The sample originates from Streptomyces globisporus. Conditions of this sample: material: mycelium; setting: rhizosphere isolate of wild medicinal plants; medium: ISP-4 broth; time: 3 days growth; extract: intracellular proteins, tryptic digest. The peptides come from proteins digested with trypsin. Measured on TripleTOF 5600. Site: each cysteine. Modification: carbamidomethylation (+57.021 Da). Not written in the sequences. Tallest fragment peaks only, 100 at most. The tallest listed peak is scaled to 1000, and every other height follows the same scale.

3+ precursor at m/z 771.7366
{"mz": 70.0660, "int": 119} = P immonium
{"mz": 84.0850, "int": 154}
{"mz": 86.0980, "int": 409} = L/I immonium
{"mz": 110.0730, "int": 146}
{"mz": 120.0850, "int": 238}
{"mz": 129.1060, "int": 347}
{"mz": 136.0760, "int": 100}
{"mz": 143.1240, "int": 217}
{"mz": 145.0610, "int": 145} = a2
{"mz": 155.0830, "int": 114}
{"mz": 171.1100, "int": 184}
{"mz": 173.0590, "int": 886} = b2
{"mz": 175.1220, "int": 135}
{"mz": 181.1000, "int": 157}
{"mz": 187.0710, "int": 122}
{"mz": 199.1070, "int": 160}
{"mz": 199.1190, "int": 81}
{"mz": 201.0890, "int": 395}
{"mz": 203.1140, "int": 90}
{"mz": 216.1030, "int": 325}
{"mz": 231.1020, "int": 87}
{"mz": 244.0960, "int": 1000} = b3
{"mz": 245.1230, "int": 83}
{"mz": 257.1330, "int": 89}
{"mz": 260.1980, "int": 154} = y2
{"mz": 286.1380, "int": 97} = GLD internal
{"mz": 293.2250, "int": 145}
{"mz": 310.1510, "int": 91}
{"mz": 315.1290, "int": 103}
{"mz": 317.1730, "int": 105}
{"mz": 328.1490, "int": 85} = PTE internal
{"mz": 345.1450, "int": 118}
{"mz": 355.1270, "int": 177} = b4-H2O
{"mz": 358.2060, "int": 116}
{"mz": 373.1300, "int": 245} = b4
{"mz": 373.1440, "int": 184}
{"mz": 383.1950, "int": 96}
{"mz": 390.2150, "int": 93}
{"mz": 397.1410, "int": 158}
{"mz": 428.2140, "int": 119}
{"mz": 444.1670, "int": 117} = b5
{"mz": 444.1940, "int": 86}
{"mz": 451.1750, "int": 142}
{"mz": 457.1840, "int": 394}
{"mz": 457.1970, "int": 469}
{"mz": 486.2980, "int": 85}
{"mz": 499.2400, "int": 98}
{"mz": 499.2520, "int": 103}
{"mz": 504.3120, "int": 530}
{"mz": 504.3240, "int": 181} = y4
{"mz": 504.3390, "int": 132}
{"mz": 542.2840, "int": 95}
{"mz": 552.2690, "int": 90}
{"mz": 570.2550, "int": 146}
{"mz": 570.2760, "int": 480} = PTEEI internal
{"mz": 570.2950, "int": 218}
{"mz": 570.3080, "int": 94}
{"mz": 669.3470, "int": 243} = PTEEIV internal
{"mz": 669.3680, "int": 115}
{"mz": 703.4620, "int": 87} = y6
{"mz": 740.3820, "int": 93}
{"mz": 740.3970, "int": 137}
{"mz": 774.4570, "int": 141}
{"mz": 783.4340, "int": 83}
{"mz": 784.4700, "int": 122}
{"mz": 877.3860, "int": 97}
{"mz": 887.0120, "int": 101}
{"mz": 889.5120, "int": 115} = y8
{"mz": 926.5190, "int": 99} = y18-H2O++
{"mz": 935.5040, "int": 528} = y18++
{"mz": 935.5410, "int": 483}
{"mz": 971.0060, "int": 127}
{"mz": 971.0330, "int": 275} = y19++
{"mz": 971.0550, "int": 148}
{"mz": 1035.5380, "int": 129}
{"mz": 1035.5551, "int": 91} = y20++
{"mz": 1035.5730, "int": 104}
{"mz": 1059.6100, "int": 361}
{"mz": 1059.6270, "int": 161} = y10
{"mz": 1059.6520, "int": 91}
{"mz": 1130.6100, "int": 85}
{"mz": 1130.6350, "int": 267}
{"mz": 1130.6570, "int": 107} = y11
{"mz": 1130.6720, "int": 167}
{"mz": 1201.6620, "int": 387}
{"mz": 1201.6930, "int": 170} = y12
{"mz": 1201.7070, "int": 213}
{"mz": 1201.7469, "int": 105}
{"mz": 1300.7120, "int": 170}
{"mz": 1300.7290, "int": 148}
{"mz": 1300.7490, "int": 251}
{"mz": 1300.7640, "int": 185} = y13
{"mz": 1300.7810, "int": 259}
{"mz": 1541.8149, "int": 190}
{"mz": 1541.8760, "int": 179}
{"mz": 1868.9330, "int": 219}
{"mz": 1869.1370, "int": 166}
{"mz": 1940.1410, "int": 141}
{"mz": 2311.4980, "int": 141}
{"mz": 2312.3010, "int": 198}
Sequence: DGAEAPTEEIVAAGLDAAKPFIK
Confidence: 99%
PTMs: none | Calculated monoisotopic mass: 2312.1900 Da | Error: -0.9 ppm | Intensity explained: 32% | Backbone bonds with an ion: 12 of 22 | Taxon: Streptomyces globisporus | Neutral mass: 2312.188 Da | Order not fixed by the main ion series: D1-G2, P6-I10, G14-L15, D16-A17, A18-K19, P20-F21, I22-K23